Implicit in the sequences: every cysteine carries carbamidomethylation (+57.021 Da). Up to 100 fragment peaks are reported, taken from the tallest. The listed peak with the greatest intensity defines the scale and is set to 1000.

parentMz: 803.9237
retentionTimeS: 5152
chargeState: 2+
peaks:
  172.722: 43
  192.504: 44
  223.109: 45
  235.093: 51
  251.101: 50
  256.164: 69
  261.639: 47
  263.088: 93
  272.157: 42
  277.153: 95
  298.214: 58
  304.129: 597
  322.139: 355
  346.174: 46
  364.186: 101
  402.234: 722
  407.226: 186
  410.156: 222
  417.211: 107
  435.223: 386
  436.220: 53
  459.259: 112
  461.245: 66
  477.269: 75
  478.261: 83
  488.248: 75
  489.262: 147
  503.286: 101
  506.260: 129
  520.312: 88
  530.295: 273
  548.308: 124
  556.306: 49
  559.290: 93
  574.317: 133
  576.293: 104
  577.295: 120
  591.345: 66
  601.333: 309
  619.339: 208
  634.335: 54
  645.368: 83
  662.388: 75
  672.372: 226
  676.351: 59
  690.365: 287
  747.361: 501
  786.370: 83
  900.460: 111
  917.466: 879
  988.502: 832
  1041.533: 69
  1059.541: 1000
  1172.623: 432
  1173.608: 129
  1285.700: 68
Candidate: ASYLLAALGGNSSPSAK
Confidence: 99%
Calculated mass: 1605.8362 Da; Error: -2.1 ppm; Share of listed intensity explained: 78%; Backbone bonds with an ion: 9 of 16; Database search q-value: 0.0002; Neutral mass: 1605.833 Da
Peak labels:
| m/z | ion |
|---|---|
| 402.234 | y4 |
| 489.262 | y5 |
| 576.293 | y6 |
| 747.361 | y8 |
| 917.466 | y10 |
| 988.502 | y11 |
| 1059.541 | y12 |
| 1172.623 | y13 |
| 1285.700 | y14 |
| 322.139 | b3 |
| 435.223 | b4 |
| 548.308 | b5 |
| 619.339 | b6 |
| 786.370 | y9-H2O |
| 1041.533 | y12-H2O |
| 304.129 | b3-H2O |
| 417.211 | b4-H2O |
| 530.295 | b5-H2O |
| 601.333 | b6-H2O |
| 672.372 | b7-H2O |
| 407.226 | a4 |
| 520.312 | a5 |
| 591.345 | a6 |
| 223.109 | internal SY-CO |
| 251.101 | internal SY |
| 256.164 | internal LAA |
| 277.153 | internal YL |
| 298.214 | internal LLA |
| 346.174 | internal SYL-H2O |
| 364.186 | internal SYL |
| 477.269 | internal SYLL |

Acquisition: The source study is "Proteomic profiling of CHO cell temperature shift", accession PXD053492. The sample derives from Cricetulus griseus. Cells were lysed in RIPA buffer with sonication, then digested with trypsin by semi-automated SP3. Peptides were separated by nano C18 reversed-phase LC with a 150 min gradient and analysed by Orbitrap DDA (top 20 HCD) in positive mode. The sample: strain: CHO-K1 (monoclonal antibody producing); material: cells; medium: SFM-II; treatment: 37 °C (no shift). Enzyme: trypsin. MS instrument: Orbitrap Eclipse | fragmentation: HCD.